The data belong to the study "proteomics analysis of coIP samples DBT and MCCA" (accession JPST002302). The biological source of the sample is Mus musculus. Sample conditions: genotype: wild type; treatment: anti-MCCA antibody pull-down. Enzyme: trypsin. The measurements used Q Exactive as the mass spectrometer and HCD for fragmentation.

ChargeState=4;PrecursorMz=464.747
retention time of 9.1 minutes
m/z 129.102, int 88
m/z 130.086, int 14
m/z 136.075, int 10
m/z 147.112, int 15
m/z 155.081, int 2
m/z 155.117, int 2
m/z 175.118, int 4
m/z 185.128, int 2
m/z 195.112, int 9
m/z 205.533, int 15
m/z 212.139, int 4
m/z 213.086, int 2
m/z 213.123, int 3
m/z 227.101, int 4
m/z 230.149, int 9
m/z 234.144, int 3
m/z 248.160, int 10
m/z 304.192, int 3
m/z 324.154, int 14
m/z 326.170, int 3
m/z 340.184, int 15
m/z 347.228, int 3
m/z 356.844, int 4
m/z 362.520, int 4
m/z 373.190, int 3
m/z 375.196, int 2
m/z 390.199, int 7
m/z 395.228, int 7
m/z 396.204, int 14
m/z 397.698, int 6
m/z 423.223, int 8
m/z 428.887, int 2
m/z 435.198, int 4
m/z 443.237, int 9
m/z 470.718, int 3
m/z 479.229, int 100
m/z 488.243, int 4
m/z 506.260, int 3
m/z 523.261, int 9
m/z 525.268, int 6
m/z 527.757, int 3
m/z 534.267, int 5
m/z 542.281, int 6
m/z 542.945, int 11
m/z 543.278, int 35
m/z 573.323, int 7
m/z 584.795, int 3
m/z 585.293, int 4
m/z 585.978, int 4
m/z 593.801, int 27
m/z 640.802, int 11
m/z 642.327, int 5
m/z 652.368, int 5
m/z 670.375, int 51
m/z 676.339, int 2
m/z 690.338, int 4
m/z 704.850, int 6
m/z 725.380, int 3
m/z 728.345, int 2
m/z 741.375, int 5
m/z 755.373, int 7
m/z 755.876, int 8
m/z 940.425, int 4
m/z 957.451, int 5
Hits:
  TKYDRPGRPDPPEVTK	0.90
Theoretical neutral mass: 1854.9588 Da
Bonds covered: 6 of 15
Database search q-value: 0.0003
Source protein: Titin (Ttn, A2ASS6)
Observed mass: 1854.959 Da
Peaks accounted for: 129.102: y1-H2O+, 130.086: y1-NH3+, 136.075: immonium Y, 147.112: y1+, 212.139: b2-H2O+, 213.123: b2-NH3+, 230.149: b2+, 248.160: y2+, 324.154: internal PPE, 326.170: internal PEV, 347.228: y3+, 396.204: b10+++, 423.223: internal PPEV, 435.198: internal YDR, 523.261: internal PGRPD, 542.945: y14+++, 573.323: y5+, 584.795: b10-H2O++, 585.293: b10-NH3++, 593.801: b10++, 642.327: b11++, 652.368: y6-H2O+, 670.375: y6+, 755.373: b13++, 755.876: b13++ isotope